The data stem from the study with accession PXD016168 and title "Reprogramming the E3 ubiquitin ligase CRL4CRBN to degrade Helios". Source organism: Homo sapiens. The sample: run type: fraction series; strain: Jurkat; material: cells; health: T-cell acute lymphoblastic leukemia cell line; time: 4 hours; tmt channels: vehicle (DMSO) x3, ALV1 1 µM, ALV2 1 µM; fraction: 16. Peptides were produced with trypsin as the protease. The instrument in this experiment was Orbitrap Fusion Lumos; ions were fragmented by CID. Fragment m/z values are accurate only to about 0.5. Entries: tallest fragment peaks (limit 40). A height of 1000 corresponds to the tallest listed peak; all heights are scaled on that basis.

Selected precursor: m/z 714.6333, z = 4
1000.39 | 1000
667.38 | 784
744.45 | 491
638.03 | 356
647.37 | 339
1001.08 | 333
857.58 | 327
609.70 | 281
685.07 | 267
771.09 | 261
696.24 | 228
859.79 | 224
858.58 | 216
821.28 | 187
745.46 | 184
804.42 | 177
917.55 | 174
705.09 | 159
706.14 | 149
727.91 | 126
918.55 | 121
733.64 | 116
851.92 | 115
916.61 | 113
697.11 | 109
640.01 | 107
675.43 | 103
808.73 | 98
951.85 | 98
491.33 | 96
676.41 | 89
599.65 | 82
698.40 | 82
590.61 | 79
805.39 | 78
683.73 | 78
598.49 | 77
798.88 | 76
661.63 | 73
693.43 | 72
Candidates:
* [+229.1629]-QGLSELPAIHDLHQGILEELEER [secure]
Modified residues: a TMT 6/10/11-plex tag on the N-terminus
Elemental formula: C122[13C]4H204N33[15N]O41
Share of listed intensity explained: 70%
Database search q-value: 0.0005
Protein's organism: Homo sapiens
Residues the ladder does not order: Q1-E5, A8-I9, H10-D11, L12-H13, E19-R23
Identified fragments: 590.61 = b14^3 | 598.49 = b4-17 | 609.70 = b15^3 | 647.37 = b16^3 | 667.38 = y17^3 | 675.43 = y5 | 685.07 = b17^3 | 696.24 = b11^2 | 705.09 = y18^3 | 733.64 = y12^2 | 744.45 = b5 | 745.46 = b5 13C | 804.42 = y6 | 805.39 = y6 13C | 821.28 = b13^2 | 857.58 = b6 | 858.58 = b6 13C | 859.79 = y14^2 | 917.55 = y7 | 918.55 = y7 13C | 951.85 = y16^2 | 1000.39 = y17^2